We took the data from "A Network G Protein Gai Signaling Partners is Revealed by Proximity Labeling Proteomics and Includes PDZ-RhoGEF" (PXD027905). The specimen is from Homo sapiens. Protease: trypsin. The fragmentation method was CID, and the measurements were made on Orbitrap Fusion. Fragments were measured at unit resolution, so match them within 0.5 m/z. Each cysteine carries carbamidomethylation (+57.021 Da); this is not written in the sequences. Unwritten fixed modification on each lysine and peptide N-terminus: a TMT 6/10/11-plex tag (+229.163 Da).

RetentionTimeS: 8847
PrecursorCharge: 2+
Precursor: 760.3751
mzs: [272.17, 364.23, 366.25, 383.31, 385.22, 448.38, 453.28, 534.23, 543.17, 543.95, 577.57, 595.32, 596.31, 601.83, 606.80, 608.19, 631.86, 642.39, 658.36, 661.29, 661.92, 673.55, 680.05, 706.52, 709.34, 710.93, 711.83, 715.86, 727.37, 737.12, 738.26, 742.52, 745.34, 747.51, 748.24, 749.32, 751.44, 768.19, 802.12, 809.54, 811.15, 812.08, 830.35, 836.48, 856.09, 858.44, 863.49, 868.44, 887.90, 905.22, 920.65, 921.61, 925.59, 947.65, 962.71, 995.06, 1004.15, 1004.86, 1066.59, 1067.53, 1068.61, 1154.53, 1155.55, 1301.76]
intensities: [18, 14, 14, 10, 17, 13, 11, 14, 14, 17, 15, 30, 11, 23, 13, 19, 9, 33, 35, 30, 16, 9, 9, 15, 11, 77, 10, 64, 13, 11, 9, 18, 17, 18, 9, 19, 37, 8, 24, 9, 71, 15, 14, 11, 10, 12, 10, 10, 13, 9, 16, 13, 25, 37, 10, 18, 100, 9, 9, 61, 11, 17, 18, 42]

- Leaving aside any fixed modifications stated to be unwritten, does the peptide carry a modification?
  Nope.

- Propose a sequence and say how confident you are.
  AFFGGPGGFSFEA
Confidence: 99%

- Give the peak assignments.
  811.15 [y8+] | 1067.53 [b9+] | 1301.76 [b11+] | 751.44 [prec-H2O++] | 595.32 [b3+] | 925.59 [y10+] | 1154.53 [b10+] | 920.65 [b8+] | 812.08 [y8+ 13C] | 366.25 [y3+] | 448.38 [b2+] | 1068.61 [b9+ 13C] | 709.34 [b5+] | 453.28 [y4+] | 596.31 [b3+ 13C] | 868.44 [y9+] | 863.49 [b7+]